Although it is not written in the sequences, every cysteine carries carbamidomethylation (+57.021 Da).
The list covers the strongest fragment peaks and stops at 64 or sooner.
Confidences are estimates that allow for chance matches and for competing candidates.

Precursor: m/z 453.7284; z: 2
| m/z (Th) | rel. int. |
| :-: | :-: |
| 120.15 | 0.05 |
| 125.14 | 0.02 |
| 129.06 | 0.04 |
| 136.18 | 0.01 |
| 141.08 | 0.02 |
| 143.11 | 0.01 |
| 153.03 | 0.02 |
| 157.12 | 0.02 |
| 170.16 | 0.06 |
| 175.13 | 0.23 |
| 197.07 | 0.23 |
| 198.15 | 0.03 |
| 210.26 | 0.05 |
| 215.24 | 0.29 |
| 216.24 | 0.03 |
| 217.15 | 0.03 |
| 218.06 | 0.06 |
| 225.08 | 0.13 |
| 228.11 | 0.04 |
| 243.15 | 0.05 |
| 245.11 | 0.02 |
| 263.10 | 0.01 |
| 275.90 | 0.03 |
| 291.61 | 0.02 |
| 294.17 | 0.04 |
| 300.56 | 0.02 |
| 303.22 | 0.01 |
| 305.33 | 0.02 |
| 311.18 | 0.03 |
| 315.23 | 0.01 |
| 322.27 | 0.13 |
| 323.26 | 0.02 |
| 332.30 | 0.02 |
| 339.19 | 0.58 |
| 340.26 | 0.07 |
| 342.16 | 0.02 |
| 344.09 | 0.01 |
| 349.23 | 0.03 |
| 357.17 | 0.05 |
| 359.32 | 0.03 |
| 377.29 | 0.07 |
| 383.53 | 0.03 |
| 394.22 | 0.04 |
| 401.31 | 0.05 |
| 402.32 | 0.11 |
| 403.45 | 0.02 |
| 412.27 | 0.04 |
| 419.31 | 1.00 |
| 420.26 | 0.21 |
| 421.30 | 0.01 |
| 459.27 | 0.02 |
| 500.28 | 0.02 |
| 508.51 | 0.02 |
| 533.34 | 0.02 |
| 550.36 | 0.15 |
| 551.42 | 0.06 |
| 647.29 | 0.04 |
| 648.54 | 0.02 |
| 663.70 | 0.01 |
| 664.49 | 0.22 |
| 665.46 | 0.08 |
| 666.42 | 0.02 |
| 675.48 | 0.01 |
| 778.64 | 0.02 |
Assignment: ELNMPFR
Certainty: 0.99
Competing matches: none in contention
Molecular formula: C40H63N11O11S; Calculated monoisotopic mass: 905.4429 Da; Error: -0.7 ppm; Cleavages seen: 5 of 6; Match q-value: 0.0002; Taxon: Methylorubrum extorquens; Neutral mass: 905.442 Da
Ion assignments: 419.31 is y3; 339.19 is b3-H2O; 215.24 is a2; 175.13 is y1; 664.49 is y5; 420.26 is y3 iso1; 550.36 is y4; 225.08 is b2-H2O; 322.27 is y2; 402.32 is y3-NH3; 665.46 is y5 iso1; 551.42 is y4 iso1; 243.15 is b2; 401.31 is y3-H2O; 357.17 is b3; 120.15 is Imm-F; 647.29 is y5-NH3; 403.45 is y3-NH3 iso1

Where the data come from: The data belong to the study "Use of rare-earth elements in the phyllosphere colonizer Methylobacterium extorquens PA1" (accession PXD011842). organism=Methylorubrum extorquens PA1. Peptides were generated by digestion with trypsin. Fragment spectra were generated by HCD and measured on Orbitrap Fusion. Fragments were measured at unit resolution, so match them within 0.5 m/z.